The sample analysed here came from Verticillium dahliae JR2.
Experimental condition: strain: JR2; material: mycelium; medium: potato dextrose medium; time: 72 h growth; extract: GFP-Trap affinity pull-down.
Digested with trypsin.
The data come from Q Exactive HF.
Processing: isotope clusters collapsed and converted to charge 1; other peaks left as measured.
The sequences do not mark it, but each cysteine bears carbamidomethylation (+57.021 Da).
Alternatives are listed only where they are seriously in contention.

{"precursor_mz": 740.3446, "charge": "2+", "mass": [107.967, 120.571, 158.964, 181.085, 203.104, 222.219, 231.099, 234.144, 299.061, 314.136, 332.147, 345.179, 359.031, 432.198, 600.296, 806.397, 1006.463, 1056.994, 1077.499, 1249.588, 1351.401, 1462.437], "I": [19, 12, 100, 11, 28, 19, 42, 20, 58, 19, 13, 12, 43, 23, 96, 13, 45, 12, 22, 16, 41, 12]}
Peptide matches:
1) TETAAAEDKAEESK (prob. 90%)
Mods: none
Calculated mass: 1478.6736 Da
Error: +0.7 ppm
Explained intensity: 34%
Bonds covered: 6 of 13
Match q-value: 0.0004
Residues whose order the peaks leave open: T1-E2, A6-E7, D8-E12, S13-K14
Ions assigned: 234.144 is y2 +SK; 806.397 is y7; 1006.463 is y9 +AE; 1077.499 is y10 +A; 1249.588 is y12 +TA; 231.099 is b2 +TE; 332.147 is b3 +T; 345.179 is y3-H2O; 314.136 is b3-H2O; 203.104 is a2